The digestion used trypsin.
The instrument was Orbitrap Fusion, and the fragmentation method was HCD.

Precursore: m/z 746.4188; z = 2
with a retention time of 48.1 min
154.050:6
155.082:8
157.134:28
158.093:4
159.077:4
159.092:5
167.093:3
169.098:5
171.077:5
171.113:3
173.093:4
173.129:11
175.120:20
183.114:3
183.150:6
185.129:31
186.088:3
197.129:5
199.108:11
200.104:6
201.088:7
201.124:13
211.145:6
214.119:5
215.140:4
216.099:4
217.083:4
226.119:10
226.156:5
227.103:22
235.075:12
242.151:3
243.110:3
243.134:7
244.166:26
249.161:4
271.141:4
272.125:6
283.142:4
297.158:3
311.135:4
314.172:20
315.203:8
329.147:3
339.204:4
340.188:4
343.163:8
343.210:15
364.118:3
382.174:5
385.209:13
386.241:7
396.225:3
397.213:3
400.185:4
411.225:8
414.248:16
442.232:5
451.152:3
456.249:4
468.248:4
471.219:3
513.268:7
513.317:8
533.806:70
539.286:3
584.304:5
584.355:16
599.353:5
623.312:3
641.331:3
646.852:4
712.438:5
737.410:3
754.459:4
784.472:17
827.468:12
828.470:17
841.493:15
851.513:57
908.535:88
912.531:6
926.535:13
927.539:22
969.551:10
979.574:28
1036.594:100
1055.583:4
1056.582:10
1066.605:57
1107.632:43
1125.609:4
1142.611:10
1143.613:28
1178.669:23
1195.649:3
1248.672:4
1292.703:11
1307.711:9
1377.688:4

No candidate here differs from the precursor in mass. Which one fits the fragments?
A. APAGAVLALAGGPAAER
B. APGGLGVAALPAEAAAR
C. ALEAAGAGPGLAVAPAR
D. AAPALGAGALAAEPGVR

ALEAAGAGPGLAVAPAR, option C.

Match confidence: firm
Peak assignments: [(155.08, "int(GP)"), (157.13, "a2"), (158.09, "y1-NH3"), (169.10, "int(AP)"), (171.11, "int(GL)"), (173.09, "int(EA-CO)"), (175.12, "y1"), (185.13, "b2"), (186.09, "int(GAG)"), (200.10, "int(AAG)"), (201.09, "int(EA)"), (215.14, "int(LE-CO)"), (226.12, "int(AGP)"), (242.15, "int(GLA)"), (243.13, "int(LE)"), (271.14, "int(AAGA)"), (272.13, "int(EAA)"), (283.14, "int(GAGP)"), (314.17, "b3"), (329.15, "int(EAAG)"), (339.20, "int(PGLA)"), (343.21, "y3"), (385.21, "b4"), (414.25, "y4"), (456.25, "b5"), (513.27, "b6"), (513.32, "y5"), (584.30, "b7"), (584.36, "y6"), (623.31, "b8-H2O"), (641.33, "b8"), (737.41, "prec-H2O 2+"), (754.46, "y8"), (851.51, "y9"), (908.54, "y10"), (979.57, "y11"), (1036.59, "y12"), (1107.63, "y13"), (1178.67, "y14"), (1307.71, "y15")]